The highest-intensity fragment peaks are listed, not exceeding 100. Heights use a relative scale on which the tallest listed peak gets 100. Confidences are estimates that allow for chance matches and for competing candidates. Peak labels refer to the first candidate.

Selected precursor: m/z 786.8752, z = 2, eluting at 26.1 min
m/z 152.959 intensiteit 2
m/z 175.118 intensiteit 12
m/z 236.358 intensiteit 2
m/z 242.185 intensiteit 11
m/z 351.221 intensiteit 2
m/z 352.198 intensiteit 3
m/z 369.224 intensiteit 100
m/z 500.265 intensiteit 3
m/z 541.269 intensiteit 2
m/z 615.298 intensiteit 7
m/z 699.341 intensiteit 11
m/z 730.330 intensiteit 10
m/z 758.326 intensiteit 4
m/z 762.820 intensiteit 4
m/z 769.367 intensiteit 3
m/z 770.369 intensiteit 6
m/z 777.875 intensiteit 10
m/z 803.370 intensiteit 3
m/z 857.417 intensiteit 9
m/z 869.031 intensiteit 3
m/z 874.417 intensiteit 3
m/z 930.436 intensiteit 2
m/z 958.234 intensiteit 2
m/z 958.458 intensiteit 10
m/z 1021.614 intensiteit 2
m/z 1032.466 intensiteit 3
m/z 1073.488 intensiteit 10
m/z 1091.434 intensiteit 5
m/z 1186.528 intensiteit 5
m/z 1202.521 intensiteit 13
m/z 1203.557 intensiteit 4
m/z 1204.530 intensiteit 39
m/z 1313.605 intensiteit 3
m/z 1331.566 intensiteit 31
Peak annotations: {"y1": 175.12, "b2": 242.19, "y3-NH3": 352.20, "y3": 369.22, "b4": 500.27, "y5": 541.27, "b5": 615.30, "y7": 699.34, "y14++": 730.33, "y8": 770.37, "parent-H2O++": 777.88, "b7": 803.37, "y9": 857.42, "b8": 874.42, "y10": 958.46, "b10": 1032.47, "y11": 1073.49, "b12-H2O": 1186.53, "y12": 1202.52, "b12": 1204.53, "y13": 1331.57}
Rank 1: LKEEDTSAGTGDPPR
Confidence in the match: 99%
Also possible: none found
PTMs: none
Calculated monoisotopic mass: 1571.7427 Da
Error: -4.4 ppm
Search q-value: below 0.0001
Observed mass: 1571.736 Da
Stretches of unproven order: G9-T10, G11-D12

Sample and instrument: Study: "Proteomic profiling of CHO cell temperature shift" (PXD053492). Sample from Cricetulus griseus. Recorded for this sample: strain: CHO-K1 (monoclonal antibody producing); material: cells; medium: SFM-II; treatment: temperature shift to 31 °C. The sample was digested using trypsin. Run on Orbitrap Eclipse, fragmented with HCD.